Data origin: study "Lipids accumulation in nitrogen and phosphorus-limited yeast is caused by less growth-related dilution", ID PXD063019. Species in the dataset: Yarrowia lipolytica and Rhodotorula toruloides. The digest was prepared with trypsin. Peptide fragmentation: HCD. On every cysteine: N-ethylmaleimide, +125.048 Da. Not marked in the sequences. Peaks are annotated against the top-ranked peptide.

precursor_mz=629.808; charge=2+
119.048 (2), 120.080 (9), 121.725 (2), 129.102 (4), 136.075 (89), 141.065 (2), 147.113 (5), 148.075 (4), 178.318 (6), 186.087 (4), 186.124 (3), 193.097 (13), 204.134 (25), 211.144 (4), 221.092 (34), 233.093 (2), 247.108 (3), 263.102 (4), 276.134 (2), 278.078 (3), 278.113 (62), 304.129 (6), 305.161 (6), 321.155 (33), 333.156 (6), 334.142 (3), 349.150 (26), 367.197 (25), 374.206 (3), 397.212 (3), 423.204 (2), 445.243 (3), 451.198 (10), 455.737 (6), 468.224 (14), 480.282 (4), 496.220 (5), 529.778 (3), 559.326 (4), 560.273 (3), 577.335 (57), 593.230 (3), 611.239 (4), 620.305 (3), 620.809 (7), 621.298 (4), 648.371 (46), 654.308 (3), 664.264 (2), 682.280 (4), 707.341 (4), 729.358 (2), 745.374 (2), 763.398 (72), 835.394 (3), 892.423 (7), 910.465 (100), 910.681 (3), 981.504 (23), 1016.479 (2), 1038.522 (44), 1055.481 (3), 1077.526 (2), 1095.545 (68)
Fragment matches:
ion	m/z
y1	147.113
y2	204.134
y3	367.197
y4	480.282
y5	577.335
y6	648.371
y7	763.398
y8	910.465
y8^2	455.737
y9	981.504
y10	1038.522
y11	1095.545
b2	221.092
b3	278.113
b4	349.150
b5	496.220
b6	611.239
b7	682.280
b9	892.423
b10	1055.481
y1-H2O	129.102
y2-H2O	186.124
y11-H2O	1077.526
b6-H2O	593.230
a2	193.097
a4	321.155
a5	468.224
parent-H2O^2	620.809
parent-NH3^2	621.298
internal GGA	186.087
internal PL	211.144
internal FD	263.102
internal GAF	276.134
internal GGAF	333.156
internal AFD	334.142
internal PLY	374.206
internal APLY	445.243
immonium F	120.080
immonium Y	136.075
Sequence: YGGAFDAPLYGK
Reliability: near certain
Close rivals: none found
Molecular formula: C60H83N13O17 | Monoisotopic mass: 1257.6030 Da | Backbone bonds with an ion: 11 of 11 | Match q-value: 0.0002